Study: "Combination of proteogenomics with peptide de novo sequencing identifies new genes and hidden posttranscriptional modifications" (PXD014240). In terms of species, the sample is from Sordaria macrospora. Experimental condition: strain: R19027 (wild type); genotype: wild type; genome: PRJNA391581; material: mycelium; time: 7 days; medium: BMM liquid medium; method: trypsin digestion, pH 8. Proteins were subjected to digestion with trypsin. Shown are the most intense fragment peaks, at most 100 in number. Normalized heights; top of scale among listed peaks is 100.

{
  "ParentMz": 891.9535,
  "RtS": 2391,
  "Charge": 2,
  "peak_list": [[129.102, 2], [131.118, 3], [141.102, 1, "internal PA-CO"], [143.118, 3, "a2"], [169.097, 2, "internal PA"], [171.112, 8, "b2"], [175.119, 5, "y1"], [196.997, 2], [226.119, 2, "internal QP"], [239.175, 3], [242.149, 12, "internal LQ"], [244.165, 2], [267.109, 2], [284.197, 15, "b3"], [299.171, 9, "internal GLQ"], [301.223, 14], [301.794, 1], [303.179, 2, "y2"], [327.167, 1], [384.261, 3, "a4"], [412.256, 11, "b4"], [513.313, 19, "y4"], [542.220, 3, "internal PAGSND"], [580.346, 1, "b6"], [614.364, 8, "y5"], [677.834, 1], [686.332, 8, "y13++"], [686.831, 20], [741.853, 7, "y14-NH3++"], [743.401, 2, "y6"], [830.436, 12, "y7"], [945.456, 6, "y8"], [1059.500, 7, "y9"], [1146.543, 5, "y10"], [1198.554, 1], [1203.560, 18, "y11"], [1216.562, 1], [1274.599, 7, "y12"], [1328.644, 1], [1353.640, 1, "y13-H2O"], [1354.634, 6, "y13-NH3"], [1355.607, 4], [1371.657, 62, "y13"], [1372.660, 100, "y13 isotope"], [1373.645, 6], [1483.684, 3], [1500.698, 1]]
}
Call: LGLQPAGSNDSETPIQR [99%]
Modified residues: none | Theoretical neutral mass: 1781.8908 Da | Error: +0.9 ppm | Matched intensity: 83% | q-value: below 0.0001 | Protein's organism: Sordaria macrospora | Measured neutral mass: 1781.892 Da | Residues the ladder does not order: L1-G2, P14-I15